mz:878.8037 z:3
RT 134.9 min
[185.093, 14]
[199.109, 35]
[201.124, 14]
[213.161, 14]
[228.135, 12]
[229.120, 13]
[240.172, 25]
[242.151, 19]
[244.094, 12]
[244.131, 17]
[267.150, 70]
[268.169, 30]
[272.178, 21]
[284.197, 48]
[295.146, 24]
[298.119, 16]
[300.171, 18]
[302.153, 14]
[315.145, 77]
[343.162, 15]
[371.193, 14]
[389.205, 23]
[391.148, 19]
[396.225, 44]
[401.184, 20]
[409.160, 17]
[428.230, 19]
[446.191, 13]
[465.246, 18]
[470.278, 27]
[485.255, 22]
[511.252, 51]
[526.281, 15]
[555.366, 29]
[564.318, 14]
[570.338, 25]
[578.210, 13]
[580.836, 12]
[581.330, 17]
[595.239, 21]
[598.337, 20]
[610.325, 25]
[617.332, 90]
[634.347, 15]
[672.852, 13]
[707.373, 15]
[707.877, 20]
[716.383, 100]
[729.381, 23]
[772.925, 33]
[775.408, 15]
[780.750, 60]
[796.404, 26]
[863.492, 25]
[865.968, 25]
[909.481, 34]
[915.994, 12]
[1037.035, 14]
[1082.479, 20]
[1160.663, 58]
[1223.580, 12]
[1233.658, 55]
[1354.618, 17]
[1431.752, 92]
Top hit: FFPGIQDVWLPTPSWGNHGPILR
Posterior probability: 0.90
Molecular formula: C127H180N32O30 | Error: +13.3 ppm | Bond coverage: 8 of 22 | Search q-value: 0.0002 | From protein: Aspartate aminotransferase (NEMVEDRAFT_v1g86861, A7RMR5) | Residues: 123-145 | Organism: Nematostella vectensis
Fragment assignments: 555.366 y5, 863.492 y8, 1233.658 y11, 617.332 y11²⁺, 1431.752 y13, 716.383 y13²⁺, 772.925 y14²⁺, 865.968 y15²⁺, 1037.035 y18²⁺, 780.750 y21³⁺, 295.146 b2, 707.373 y13-H2O²⁺, 267.150 a2, 268.169 int. PGI, 302.153 int. FPG, 343.162 int. QDV, 396.225 int. PGIQ, 401.184 int. DVW, 511.252 int. PGIQD, 610.325 int. PGIQDV, 707.877 y13-H2O²⁺+i

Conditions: Species: Nematostella vectensis. Conditions of this sample: material: whole polyps (3 females pooled); strain: North Carolina population; treatment: control (20 °C, normal conditions). The peptides come from proteins digested with trypsin. Mass spectrometer Q Exactive, fragmentation HCD.